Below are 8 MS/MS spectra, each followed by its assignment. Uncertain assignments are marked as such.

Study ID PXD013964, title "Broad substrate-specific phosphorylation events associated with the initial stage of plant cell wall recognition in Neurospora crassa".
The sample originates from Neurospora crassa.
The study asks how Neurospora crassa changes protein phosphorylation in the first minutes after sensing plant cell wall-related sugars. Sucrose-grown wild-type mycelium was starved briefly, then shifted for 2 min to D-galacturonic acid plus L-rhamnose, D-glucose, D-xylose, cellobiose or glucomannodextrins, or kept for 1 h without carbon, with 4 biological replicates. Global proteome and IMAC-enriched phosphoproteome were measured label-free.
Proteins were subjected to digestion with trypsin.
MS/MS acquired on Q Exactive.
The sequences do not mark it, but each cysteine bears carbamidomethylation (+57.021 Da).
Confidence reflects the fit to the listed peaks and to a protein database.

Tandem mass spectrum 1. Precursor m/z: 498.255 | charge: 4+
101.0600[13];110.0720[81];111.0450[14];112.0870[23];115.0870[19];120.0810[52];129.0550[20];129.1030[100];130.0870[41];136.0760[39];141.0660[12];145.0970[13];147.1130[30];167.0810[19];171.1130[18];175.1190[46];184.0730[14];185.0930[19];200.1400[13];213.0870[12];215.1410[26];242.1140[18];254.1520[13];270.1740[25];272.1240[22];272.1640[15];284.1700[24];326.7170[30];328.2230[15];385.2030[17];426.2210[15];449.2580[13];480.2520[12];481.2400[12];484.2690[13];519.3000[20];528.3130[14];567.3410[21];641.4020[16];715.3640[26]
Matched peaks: no ion series assigned
Candidate: unassigned

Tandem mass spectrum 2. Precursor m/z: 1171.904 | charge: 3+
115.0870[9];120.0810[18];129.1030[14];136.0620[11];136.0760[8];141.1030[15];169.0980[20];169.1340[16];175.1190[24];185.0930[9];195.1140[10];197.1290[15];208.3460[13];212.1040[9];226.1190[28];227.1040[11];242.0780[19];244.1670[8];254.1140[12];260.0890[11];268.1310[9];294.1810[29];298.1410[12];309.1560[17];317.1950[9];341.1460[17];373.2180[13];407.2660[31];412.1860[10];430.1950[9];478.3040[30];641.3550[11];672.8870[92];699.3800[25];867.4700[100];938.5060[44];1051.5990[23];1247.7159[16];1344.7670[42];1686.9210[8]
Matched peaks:
- 175.1190: y1
- 373.2180: y3
- 699.3800: y6
- 867.4700: y8
- 938.5060: y9
- 1051.5990: y10
- 1247.7159: y12
- 1344.7670: y13
- 672.8870: y13++
- 1686.9210: y17
- 260.0890: b3
- 430.1950: b5
- 242.0780: b3-H2O
- 341.1460: b4-H2O
- 412.1860: b5-H2O
- 141.1030: AP-CO internal
- 169.0980: AP internal
- 169.1340: PV-CO internal
- 185.0930: PS internal
- 195.1140: PP internal
- 197.1290: PV internal
- 226.1190: PQ internal
- 294.1810: PPV internal
- 407.2660: PPVL internal
- 478.3040: PPVLA internal
- 120.0810: immonium F
Candidate: DGSVAPS(ph)TITNFTETPQPSSAPPVLAPAPTQPTR with an M+1 precursor, 90%
Cleavages seen: 11 of 33

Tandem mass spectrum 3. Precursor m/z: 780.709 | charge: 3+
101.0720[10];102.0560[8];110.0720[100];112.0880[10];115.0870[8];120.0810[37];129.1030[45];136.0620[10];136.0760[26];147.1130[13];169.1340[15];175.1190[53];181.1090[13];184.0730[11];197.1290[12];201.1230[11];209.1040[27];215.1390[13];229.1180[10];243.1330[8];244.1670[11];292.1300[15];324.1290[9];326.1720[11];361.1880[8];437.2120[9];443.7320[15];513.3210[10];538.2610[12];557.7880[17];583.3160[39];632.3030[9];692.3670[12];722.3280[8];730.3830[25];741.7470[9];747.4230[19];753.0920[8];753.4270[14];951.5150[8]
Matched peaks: no ion series assigned
Candidate: none found

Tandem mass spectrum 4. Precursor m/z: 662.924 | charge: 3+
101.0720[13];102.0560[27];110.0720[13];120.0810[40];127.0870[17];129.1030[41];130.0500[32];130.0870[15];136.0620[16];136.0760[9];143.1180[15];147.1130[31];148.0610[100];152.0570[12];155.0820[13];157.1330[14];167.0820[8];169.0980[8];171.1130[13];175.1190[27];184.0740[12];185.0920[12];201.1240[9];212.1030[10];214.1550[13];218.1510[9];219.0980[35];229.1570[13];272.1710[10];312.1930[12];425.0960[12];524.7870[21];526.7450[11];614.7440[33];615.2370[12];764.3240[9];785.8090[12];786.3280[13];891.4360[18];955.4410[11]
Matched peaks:
- 175.1190: y1
- 955.4410: y8
- 526.7450: y9++
- 785.8090: y13++
- 891.4360: y8-CH4SO
- 101.0720: immonium Q
- 120.0810: immonium F
Candidate: SGSQGM(ox)S(ph)FGPPTSM(ox)FNSR, 30% or S(ph)GSQGM(ox)SFGPPTSM(ox)FNSR, 15% or SGS(ph)QGM(ox)SFGPPTSM(ox)FNSR, 10%
Same sequence; the site is what is uncertain.

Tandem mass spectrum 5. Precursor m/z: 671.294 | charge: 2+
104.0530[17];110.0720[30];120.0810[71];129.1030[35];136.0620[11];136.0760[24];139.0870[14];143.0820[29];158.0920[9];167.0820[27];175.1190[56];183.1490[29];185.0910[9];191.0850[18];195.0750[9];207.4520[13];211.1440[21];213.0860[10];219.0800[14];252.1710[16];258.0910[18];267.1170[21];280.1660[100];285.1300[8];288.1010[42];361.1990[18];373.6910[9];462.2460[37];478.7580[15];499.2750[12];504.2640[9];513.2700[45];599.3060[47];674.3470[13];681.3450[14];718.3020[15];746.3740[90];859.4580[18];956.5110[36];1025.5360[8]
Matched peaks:
- 175.1190: y1
- 361.1990: y2
- 462.2460: y3
- 599.3060: y4
- 746.3740: y5
- 373.6910: y5++
- 859.4580: y6
- 956.5110: y7
- 478.7580: y7++
- 219.0800: b2
- 158.0920: y1-NH3
- 1025.5360: y8-H3PO4
- 513.2700: y8-H3PO4++
- 288.1010: b3-H3PO4
- 191.0850: a2
- 183.1490: PL-CO internal
- 211.1440: PL internal
- 104.0530: immonium M
- 110.0720: immonium H
- 120.0810: immonium F
Candidate: SMS(ph)PLFHTWR, 99%
Cleavages seen: 8 of 9

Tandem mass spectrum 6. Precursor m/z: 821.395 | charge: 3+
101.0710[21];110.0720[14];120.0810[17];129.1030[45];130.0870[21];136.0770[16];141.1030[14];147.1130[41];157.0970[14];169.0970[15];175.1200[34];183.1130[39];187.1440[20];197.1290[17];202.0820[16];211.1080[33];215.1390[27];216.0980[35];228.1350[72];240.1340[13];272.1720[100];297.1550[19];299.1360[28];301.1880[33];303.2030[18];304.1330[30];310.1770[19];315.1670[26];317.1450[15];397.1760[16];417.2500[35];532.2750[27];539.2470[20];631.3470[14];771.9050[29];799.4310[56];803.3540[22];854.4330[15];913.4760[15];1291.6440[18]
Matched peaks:
- 147.1130: y1
- 303.2030: y3
- 417.2500: y4
- 532.2750: y5
- 631.3470: y6
- 799.4310: y8
- 913.4760: y9
- 228.1350: b2
- 315.1670: b3
- 129.1030: y1-H2O
- 130.0870: y1-NH3
- 1291.6440: y13-H3PO4
- 854.4330: y17-H3PO4++
- 211.1080: b2-NH3
- 297.1550: b3-H2O
- 299.1360: SQT-H2O internal
- 304.1330: GVM(ox) internal
- 317.1450: SQT internal
- 101.0710: immonium Q
- 110.0720: immonium H
Candidate: LNSQTIGVM(ox)ITAS(ph)HNPAVDNGVK, 75% or LNSQTIGVM(ox)IT(ph)ASHNPAVDNGVK, 25%
Same sequence; the site is what is uncertain.

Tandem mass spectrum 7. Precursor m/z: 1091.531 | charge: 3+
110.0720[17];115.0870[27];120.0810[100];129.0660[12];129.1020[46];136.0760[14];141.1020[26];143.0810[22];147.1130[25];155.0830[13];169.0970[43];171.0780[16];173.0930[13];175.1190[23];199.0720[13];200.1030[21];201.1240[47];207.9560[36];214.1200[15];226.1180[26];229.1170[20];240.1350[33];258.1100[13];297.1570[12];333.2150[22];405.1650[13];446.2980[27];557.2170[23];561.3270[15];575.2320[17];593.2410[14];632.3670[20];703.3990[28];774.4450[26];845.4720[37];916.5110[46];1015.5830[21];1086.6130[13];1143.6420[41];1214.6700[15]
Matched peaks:
- 147.1130: y1
- 333.2150: y3
- 446.2980: y4
- 561.3270: y5
- 632.3670: y6
- 703.3990: y7
- 774.4450: y8
- 845.4720: y9
- 916.5110: y10
- 1015.5830: y11
- 1086.6130: y12
- 1143.6420: y13
- 1214.6700: y14
- 405.1650: b4
- 593.2410: b6
- 129.1020: y1-H2O
- 171.0780: b2-H2O
- 258.1100: b3-H2O
- 575.2320: b6-H2O
- 115.0870: AA-CO internal
- 129.0660: AG internal
- 141.1020: PA-CO internal
- 143.0810: AA internal
- 155.0830: AT-H2O internal
- 169.0970: PA internal
- 173.0930: AT internal
- 200.1030: AAG internal
- 201.1240: LS internal
- 214.1200: AAA internal
- 229.1170: DL internal
- 120.0810: immonium F
Candidate: STSESTPTPTT(ph)PAFAATATSAAGAVAAAAADLSVK, 30% or STSESTPT(ph)PTTPAFAATATSAAGAVAAAAADLSVK, 25% or STSESTPTPT(ph)TPAFAATATSAAGAVAAAAADLSVK, 10% or STSESTPTPTTPAFAATATS(ph)AAGAVAAAAADLSVK, 10%
Same sequence; the site is what is uncertain.

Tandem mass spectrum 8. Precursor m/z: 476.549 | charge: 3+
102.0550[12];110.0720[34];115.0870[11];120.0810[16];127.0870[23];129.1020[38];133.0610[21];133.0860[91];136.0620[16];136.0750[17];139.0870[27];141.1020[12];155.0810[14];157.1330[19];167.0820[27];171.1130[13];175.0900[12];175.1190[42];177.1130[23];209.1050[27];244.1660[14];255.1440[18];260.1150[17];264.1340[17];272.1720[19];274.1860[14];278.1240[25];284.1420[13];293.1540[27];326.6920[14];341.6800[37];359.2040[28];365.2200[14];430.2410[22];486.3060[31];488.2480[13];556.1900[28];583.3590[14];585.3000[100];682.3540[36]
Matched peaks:
- 175.1190: y1
- 272.1720: y2
- 359.2040: y3
- 488.2480: y4
- 585.3000: y5
- 293.1540: y5++
- 682.3540: y6
- 341.6800: y6++
- 209.1050: b2
- 255.1440: y2-NH3
- 278.1240: b3-H3PO4
- 556.1900: b5-H2O
- 102.0550: immonium E
- 110.0720: immonium H
Candidate: HAS(ph)PTATPPESPR, 90% or HASPT(ph)ATPPESPR, 5%
Same sequence; the site is what is uncertain.
Cleavages seen: 7 of 12